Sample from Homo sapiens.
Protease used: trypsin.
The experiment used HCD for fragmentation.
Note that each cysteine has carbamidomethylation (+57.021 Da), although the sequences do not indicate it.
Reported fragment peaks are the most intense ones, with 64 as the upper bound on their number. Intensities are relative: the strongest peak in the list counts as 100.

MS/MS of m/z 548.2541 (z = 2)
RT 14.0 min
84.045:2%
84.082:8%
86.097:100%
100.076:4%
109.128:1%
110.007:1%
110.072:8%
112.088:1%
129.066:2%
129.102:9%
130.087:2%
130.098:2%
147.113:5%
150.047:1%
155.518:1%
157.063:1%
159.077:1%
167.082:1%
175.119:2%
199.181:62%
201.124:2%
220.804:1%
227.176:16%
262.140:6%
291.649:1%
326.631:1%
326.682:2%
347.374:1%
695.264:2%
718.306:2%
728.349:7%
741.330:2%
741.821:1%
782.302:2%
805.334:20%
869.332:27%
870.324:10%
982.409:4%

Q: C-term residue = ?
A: Lysine (K).

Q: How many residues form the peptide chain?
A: 10 amino acid residues.

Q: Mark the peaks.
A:
y1 +K: 147.11
y2 +D: 262.14
y6: 695.26
y7 +S: 782.30
y8 +S: 869.33
y9 +L: 982.41
b2 +IL: 227.18
y1-H2O: 129.10
y1-NH3: 130.09
y7-CH4SO: 718.31
y8-CH4SO: 805.33
a2: 199.18
internal-LS: 201.12
Imm-K-NH3: 84.08
Imm-L/I: 86.10

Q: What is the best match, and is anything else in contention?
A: ILSSM(+15.99)GNDDK
How sure: high

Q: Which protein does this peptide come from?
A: Histone-lysine N-methyltransferase 2A (KMT2A, Q03164), residues 1104 to 1113.

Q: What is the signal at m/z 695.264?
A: You are looking at y6 at m/z 695.264, which corresponds to the last 6 residues (MGNDDK), charge 1+.

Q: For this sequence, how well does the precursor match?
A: We calculate m/z 548.2530, so the error is +2.1 ppm.

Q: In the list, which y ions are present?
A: y1, y2, y6, y7, y8 and y9.